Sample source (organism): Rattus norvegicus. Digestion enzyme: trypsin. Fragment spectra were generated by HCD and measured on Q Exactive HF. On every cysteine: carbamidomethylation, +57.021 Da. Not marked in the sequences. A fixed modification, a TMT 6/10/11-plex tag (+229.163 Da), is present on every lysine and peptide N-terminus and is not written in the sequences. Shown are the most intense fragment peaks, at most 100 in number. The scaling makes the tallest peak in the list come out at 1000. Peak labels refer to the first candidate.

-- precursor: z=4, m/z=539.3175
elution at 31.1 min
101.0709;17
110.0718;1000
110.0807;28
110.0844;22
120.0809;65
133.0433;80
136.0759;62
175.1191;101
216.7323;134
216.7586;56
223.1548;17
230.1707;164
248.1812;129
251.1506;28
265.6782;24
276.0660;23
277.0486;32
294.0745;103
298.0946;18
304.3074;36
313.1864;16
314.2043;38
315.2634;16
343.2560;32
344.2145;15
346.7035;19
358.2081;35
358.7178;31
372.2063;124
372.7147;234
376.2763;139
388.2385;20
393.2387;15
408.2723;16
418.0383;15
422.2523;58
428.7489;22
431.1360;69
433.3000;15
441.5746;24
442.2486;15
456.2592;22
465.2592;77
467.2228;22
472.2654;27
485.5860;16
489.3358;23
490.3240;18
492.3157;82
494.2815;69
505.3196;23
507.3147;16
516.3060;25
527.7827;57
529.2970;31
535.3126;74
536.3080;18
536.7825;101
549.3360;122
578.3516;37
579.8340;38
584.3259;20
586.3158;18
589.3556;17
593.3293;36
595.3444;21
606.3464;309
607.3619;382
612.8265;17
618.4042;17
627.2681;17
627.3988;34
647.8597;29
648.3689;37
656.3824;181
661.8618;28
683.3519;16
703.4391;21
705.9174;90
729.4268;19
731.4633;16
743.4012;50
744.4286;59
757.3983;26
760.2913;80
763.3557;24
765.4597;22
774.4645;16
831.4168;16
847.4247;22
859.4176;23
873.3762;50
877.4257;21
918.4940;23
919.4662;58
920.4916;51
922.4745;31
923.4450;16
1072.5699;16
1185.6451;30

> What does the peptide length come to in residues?
15 residues in total.

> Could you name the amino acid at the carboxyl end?
Arginine, R.

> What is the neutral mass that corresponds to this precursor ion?
Neutral mass = 4 × (m/z − 1.00728) = 2153.241 Da.

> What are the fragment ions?
immonium H: 110.0718
immonium Y: 136.0759
y1: 175.1191
int(LH-CO): 223.1548
whole tag: 230.1707
int(LH): 251.1506
b4^2: 372.7147
b1: 393.2387
y5^2: 408.2723
b5^2: 422.2523
y7^2: 492.3157
b2: 494.2815
b7^2: 529.2970
y8^2: 549.3360
b8^2: 586.3158
b3-H2O: 589.3556
b3: 607.3619
y10-NH3^2: 647.8597
y10^2: 656.3824
b10-NH3^2: 661.8618
y11^2: 705.9174
b4: 744.4286

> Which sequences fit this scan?
YTLHVVDNPAVKPSR (99%)